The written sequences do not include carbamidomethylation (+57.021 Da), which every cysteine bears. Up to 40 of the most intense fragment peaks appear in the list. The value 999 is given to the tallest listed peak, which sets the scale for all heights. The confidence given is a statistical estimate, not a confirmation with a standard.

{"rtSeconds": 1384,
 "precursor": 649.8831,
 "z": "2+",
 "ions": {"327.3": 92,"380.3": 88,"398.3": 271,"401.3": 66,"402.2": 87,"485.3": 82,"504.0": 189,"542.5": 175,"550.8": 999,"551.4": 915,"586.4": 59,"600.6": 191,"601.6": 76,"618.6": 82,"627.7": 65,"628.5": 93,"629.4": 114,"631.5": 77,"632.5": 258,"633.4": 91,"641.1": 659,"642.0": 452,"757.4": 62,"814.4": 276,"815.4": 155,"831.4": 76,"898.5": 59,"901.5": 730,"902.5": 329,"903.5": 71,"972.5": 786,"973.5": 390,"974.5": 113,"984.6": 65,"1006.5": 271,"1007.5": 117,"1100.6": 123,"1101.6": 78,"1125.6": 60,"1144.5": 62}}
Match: VVKASGQNLNLR (0.99)
Chemical formula: C55H99N19O17 | Precursor error: +3.9 ppm | Explained intensity: 61% | Precursor neutral mass: 1297.752 Da | Residues whose order the peaks leave open: N8-L9, N10-R12
Assignments: 550.8 = y10++, 972.5 = y9, 901.5 = y8, 641.1 = precursor-H2O++, 973.5 = y9 M+1, 902.5 = y8 M+1, 814.4 = y7, 398.3 = b4, 600.6 = y11++, 815.4 = y7 M+1, 1100.6 = y10, 629.4 = y5, 327.3 = b3, 380.3 = b4-H2O, 402.2 = y3, 485.3 = b5, 1101.6 = y10 M+1, 757.4 = y6

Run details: The sample: run type: standard; material: synthetic tryptic peptide pool. Fragmentation: CID; instrument: Orbitrap Fusion ETD. MS2 resolution: low (0.5 m/z tolerance). The peptides are synthetic standards.